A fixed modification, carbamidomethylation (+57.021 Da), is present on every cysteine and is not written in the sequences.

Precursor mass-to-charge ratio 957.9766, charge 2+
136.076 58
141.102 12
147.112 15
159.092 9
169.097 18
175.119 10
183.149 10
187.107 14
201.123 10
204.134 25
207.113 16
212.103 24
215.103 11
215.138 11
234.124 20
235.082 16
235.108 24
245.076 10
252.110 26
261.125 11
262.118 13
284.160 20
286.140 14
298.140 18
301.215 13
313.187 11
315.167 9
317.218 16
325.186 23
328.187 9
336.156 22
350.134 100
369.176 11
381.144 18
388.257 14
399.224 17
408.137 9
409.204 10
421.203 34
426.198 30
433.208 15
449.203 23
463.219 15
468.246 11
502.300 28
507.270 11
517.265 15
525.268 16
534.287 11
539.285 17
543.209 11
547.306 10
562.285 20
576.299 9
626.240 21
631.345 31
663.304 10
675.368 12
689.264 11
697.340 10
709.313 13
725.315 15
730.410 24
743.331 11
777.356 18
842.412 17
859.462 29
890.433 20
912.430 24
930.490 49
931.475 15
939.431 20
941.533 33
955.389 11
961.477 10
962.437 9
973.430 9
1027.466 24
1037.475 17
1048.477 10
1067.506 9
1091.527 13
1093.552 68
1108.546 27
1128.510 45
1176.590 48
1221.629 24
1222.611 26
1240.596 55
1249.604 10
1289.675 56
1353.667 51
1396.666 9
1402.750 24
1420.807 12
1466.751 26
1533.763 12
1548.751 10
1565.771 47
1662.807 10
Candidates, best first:
1. YADVLLM[Oxidation]YAEVENALGK (0.99)
Mods: oxidation on M7
Chemical formula: C86H135N19O28S
Calculated monoisotopic mass: 1913.9445 Da
Mass error: -3.0 ppm
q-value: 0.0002
Protein's organism: Segatella baroniae
Precursor neutral mass: 1913.939 Da
Annotation:
y1: 147.112
y2: 204.134
y3: 317.218
y4: 388.257
y5: 502.300
y6: 631.345
y7: 730.410
y8: 859.462
y9: 930.490
y10: 1093.552
y11: 1240.596
y12: 1353.667
y13: 1466.751
b2: 235.108
b3: 350.134
b4: 449.203
b5: 562.285
b6: 675.368
y2-NH3: 187.107
y8-NH3: 842.412
y11-CH4SO: 1176.590
y12-CH4SO: 1289.675
y13-CH4SO: 1402.750
a2: 207.113
int ADV: 286.140
int DVL: 328.187
int ADVL: 399.224
int YAEV: 463.219
Imm-Y: 136.076

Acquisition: Source species: Segatella baroniae B14. Recorded for this sample: strain: B14; material: cells; medium: M2-B. Digestion: trypsin. How were the spectra acquired? On Q Exactive HF, using HCD.